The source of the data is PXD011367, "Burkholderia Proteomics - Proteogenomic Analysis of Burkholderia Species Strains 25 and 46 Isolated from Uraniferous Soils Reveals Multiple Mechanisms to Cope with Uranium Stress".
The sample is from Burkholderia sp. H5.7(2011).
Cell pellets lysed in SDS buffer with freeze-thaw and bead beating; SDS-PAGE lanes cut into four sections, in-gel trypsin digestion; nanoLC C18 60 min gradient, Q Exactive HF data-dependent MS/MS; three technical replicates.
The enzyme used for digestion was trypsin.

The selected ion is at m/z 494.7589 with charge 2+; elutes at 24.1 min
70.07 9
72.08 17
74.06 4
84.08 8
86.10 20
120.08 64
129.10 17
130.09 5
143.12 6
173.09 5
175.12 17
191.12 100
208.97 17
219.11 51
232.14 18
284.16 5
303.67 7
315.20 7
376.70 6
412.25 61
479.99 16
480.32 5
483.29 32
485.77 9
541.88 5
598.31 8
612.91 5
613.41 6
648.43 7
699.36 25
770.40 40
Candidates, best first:
- AFATDAPPAK | 99%
Error: +0.7 ppm; Observed mass: 987.503 Da; Order not shown by the fragments: A1-F2, P8-K10
Peak assignments: 70.07 (imm P), 74.06 (imm T), 84.08 (imm K-NH3), 120.08 (imm F), 129.10 (y1-H2O), 130.09 (y1-NH3), 173.09 (internal AT), 191.12 (a2), 219.11 (b2), 315.20 (y3), 376.70 (y8-H2O++), 412.25 (y4), 483.29 (y5), 598.31 (y6), 699.36 (y7), 770.40 (y8)